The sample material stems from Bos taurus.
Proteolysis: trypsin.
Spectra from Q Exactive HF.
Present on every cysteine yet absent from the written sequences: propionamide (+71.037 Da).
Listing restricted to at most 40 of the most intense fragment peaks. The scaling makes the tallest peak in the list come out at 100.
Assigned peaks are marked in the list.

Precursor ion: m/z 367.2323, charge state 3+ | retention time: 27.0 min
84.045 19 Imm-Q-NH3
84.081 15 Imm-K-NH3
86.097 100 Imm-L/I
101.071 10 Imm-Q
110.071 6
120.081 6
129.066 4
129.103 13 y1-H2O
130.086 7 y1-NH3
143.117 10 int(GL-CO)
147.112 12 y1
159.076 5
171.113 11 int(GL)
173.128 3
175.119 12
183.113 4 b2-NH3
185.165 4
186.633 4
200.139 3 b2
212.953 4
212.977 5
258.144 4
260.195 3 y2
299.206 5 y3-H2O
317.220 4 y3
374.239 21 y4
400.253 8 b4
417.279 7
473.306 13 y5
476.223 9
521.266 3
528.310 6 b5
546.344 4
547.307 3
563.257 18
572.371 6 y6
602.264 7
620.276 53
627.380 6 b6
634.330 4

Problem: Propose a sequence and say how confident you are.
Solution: {"KATVQVVGGLK": "almost certain, 99%"}

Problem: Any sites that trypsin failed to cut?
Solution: It contains 1, located after K1.

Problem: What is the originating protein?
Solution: Kininogen-2 (KNG2, P01045), residues 303 to 313.

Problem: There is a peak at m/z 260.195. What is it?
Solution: Peak at m/z 260.195, assigned y2: the last 2 residues (LK), charge 1+.